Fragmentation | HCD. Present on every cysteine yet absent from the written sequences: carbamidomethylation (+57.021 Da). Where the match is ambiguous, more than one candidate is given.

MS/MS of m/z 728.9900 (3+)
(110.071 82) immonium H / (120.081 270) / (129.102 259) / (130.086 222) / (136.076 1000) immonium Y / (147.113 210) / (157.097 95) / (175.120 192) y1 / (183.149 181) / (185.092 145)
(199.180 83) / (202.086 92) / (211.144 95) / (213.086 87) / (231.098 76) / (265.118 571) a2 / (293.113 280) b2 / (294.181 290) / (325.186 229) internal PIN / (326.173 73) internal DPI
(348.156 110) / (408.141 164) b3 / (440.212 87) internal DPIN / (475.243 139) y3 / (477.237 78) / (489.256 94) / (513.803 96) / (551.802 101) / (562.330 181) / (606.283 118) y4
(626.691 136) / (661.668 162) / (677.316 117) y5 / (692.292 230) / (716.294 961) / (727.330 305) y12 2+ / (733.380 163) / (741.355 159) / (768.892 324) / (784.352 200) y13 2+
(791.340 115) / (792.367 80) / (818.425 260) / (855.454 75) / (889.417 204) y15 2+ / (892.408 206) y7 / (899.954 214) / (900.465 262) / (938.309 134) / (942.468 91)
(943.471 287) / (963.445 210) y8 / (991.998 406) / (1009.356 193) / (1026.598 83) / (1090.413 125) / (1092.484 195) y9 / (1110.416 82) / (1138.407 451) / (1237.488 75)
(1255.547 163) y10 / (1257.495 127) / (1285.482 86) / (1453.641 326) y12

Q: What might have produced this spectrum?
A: YEDPINPTYEATNAMYHR (prob. 0.99)

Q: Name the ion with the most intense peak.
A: m/z 136.076 is immonium Y: the immonium ion of tyrosine.

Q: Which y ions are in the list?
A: y1, y3, y4, y5, y7, y8, y9, y10, y12, y13 and y15.

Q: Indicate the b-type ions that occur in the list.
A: b2 and b3.

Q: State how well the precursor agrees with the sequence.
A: Error -4.6 ppm vs. calculated m/z 728.9933.